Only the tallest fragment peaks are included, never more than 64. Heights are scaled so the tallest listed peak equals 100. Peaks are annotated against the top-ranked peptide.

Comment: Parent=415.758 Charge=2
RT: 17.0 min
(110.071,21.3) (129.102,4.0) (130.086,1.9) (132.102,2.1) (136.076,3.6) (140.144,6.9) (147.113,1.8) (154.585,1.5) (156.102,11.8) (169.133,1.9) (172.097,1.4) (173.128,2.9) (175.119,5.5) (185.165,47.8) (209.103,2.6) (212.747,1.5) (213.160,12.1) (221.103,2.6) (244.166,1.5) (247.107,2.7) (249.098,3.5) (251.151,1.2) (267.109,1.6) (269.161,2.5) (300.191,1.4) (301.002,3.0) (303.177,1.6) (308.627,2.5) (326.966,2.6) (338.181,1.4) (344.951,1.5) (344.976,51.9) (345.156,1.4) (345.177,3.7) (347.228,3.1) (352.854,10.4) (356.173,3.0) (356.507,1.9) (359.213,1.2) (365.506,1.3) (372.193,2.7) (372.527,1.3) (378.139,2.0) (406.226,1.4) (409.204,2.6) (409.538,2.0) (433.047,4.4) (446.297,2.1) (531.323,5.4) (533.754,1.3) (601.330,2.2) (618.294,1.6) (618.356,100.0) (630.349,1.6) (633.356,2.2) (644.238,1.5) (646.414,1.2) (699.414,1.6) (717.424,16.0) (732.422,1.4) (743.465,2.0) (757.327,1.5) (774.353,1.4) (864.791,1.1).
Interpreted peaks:
618.356 → y5
185.165 → a2
717.424 → y6
213.160 → b2
175.119 → y1
531.323 → y4
345.177 → int SGK[Lactyl]
601.330 → y5-NH3
699.414 → y6-H2O
300.191 → b3
359.213 → y6++
Best hit: IVSGK[Lactyl]VR - fairly confident
Modifications: lactylation on K5; Formula: C36H67N11O11; Calculated monoisotopic mass: 829.5022 Da; Share of listed intensity explained: 49%; Bond coverage: 4 of 6; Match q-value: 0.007; Source protein: cAMP-dependent protein kinase (LOC113217618, A0A6J1TIN2); Protein positions: 252-258; Precursor neutral mass: 829.501 Da; Order taken from the database: G4-V6

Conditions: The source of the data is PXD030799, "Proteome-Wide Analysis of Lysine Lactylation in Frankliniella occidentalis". Taxon: Frankliniella sp. BIOUG14947-G11. Recorded for this sample: material: whole insect; extract: anti-lactyllysine immunoaffinity enrichment. The digesting enzyme was trypsin. Which instrument and fragmentation? Q Exactive HF and HCD.